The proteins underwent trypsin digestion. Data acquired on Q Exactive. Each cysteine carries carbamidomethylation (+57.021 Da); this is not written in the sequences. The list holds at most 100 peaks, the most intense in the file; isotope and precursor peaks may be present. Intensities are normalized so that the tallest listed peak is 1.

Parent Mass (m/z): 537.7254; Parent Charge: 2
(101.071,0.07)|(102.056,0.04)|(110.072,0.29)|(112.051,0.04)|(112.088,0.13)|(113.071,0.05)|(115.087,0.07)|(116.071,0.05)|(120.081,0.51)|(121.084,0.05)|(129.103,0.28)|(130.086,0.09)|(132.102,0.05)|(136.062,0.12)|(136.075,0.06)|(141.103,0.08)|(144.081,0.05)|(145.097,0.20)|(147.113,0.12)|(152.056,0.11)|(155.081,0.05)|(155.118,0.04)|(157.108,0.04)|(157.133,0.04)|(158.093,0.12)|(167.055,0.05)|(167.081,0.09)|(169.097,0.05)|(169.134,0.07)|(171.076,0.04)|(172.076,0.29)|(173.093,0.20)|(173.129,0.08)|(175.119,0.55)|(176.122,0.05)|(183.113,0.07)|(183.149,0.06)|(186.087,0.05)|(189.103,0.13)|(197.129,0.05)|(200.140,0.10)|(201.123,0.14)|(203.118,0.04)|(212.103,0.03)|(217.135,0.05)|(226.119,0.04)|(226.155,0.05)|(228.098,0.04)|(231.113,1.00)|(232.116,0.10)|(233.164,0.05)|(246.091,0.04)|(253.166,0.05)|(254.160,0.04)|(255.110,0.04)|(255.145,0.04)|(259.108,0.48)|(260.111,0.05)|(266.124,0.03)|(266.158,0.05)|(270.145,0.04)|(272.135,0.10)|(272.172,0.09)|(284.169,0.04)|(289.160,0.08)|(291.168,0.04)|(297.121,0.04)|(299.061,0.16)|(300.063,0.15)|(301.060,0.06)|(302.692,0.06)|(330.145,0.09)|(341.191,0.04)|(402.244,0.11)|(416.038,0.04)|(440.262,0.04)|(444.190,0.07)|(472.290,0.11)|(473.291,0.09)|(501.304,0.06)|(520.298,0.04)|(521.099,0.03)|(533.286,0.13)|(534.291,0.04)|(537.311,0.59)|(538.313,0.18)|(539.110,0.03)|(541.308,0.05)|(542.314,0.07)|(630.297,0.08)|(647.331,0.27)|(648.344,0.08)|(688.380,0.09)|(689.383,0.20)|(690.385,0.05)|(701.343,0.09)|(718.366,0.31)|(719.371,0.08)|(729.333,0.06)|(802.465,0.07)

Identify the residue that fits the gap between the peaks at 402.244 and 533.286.
Gap: 131.042 | Match: methionine (M) | Residue mass: 131.040

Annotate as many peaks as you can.
112.09  imm R-NH3
120.08  imm F
121.08  imm F 13C
157.11  y1-H2O
158.09  y1-NH3
175.12  y1
176.12  y1 13C
259.11  b2-H3PO4
260.11  b2-H3PO4 13C
272.14  y2-NH3
289.16  y2
330.15  b3-H3PO4
402.24  y3
444.19  b4-H3PO4
533.29  y4
534.29  y4 13C
630.30  y5-NH3
647.33  y5
701.34  y6-NH3
718.37  y6
719.37  y6 13C

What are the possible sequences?
[Acetyl]-S[Phospho]FANMLNR
Posterior probability: 99%
Runners-up: -

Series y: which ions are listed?
y1, y2, y3, y4, y5 and y6.

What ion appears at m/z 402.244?
That's y3 at m/z 402.244, in other words the last 3 residues (LNR), charge 1+.

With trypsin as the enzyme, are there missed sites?
No site was missed.